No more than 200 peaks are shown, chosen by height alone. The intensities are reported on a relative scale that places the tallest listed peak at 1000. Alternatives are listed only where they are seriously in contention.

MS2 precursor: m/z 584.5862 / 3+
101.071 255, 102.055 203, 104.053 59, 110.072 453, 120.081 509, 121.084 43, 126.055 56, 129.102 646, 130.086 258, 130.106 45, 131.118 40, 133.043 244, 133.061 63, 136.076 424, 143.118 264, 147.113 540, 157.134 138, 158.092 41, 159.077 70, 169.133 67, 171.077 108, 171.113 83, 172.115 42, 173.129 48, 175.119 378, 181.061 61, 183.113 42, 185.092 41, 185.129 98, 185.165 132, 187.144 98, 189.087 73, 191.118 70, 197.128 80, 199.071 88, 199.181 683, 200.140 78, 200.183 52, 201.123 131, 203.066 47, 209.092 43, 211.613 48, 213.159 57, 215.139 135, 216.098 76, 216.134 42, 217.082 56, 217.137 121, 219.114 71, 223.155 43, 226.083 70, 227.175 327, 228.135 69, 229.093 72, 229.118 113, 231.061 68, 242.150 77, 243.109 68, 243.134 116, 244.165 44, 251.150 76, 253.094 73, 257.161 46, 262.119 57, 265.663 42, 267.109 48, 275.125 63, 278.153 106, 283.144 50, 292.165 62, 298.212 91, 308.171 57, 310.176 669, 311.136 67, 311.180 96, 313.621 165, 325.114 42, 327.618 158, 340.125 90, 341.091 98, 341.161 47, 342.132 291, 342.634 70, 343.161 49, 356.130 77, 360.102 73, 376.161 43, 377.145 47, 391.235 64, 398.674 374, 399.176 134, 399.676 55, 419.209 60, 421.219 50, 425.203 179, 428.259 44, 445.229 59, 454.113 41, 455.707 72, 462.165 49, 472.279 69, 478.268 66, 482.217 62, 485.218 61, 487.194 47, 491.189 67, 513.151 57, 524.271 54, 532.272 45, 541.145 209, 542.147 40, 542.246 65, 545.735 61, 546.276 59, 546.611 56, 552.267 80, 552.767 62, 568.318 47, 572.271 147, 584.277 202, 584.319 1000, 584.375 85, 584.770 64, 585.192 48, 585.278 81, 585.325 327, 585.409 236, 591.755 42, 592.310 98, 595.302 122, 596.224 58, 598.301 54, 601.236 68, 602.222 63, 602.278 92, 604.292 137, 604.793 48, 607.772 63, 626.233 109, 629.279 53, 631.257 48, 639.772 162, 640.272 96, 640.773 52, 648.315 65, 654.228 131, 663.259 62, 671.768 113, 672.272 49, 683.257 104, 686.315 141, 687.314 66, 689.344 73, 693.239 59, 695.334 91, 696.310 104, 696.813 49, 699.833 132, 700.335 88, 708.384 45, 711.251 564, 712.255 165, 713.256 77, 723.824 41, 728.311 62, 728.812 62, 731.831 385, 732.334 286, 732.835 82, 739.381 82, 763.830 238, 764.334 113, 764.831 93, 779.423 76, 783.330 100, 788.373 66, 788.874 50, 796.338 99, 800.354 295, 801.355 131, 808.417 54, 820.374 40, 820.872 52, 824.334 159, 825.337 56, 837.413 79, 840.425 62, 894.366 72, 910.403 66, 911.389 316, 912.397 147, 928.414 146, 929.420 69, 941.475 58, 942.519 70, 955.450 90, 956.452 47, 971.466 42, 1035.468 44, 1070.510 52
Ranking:
1) DC(triox)HHLGIQNNFDYK	very likely, 85%
Mods: trioxidation on C2; Formula: C74H106N22O26S; Theoretical neutral mass: 1750.7369 Da; Matched intensity: 35%; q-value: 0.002; Protein match: Deoxynucleoside triphosphate triphosphohydrolase SAMHD1 (Samhd1, Q60710); Organism: Mus musculus; Precursor neutral mass: 1750.737 Da
Marked peaks: [(101.07, "immonium Q"), (110.07, "immonium H"), (120.08, "immonium F"), (121.08, "immonium F 13C"), (129.10, "y1-H2O"), (130.09, "y1-NH3"), (130.11, "y1-H2O 13C"), (136.08, "immonium Y"), (147.11, "y1"), (292.17, "y2-H2O"), (308.17, "internal HLG"), (310.18, "y2"), (311.18, "y2 13C"), (327.62, "b5++"), (356.13, "b6++"), (376.16, "internal NNF"), (377.15, "internal NFD"), (425.20, "y3"), (445.23, "internal HHLG"), (455.71, "y7-H2O++"), (491.19, "internal NNFD"), (513.15, "a4"), (541.15, "b4"), (542.15, "b4 13C"), (572.27, "y4"), (626.23, "a5"), (654.23, "b5"), (683.26, "a6"), (686.32, "y5"), (687.31, "y5 13C"), (693.24, "b6-H2O"), (711.25, "b6"), (712.26, "b6 13C"), (713.26, "b6 13C2"), (783.33, "y6-NH3"), (796.34, "a7"), (800.35, "y6"), (801.36, "y6 13C"), (824.33, "b7"), (825.34, "b7 13C"), (910.40, "y7-H2O"), (911.39, "y7-NH3"), (912.40, "y7-NH3 13C"), (928.41, "y7"), (929.42, "y7 13C")]

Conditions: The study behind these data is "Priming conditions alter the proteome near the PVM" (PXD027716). The sample originates from Mus musculus. Experimental condition: strain: T. gondii ME49 expressing GFP and luciferase; material: bone marrow-derived dendritic cells; treatment: Toxoplasma gondii infection; time: 2 h post-infection. The protease here was trypsin. Fragmentation was carried out by HCD, with Q Exactive HF as the instrument.